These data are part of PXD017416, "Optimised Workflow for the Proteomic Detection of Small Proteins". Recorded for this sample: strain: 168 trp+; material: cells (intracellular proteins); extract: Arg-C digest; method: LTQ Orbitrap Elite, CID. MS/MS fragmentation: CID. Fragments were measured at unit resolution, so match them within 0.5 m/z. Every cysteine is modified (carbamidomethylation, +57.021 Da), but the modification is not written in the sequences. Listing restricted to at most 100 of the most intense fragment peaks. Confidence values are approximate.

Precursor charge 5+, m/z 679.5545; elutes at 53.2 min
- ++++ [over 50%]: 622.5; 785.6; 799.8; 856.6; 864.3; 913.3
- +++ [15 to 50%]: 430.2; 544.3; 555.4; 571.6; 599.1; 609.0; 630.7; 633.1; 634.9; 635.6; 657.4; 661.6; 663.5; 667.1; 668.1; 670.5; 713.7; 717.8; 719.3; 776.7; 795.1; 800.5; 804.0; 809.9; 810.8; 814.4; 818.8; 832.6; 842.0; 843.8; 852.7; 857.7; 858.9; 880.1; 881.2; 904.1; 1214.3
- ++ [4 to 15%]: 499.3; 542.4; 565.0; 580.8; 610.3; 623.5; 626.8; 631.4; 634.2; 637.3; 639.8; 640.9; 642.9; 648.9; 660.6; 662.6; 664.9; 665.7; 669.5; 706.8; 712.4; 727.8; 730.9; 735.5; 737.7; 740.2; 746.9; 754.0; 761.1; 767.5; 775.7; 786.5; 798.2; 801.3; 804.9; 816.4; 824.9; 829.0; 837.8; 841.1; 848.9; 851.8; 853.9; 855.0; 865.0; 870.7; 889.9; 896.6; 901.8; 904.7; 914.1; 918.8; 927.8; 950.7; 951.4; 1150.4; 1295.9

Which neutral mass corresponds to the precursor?
(m/z − 1.00728) × 5 = 3392.736 Da.

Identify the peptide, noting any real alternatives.
NIKEHVINPVVPEELIDEETKYFINPTGR
Confidence in the match: 0.99
Alternative assignments: n/a

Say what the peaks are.
430.2 -> y4+ | 544.3 -> y5+ | 622.5 -> b5+ or b11++ | 657.4 -> y6+ | 735.5 -> b13++ | 785.6 -> y13++ | 799.8 -> b14++ | 809.9 -> b21+++ | 842.0 -> y14++ | 856.6 -> b15++ | 864.3 -> b22+++ | 913.3 -> b16++ or b23+++ | 1150.4 -> b20++ | 1214.3 -> b21++ | 1295.9 -> b22++

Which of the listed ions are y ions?
y4, y5, y6, y13 and y14.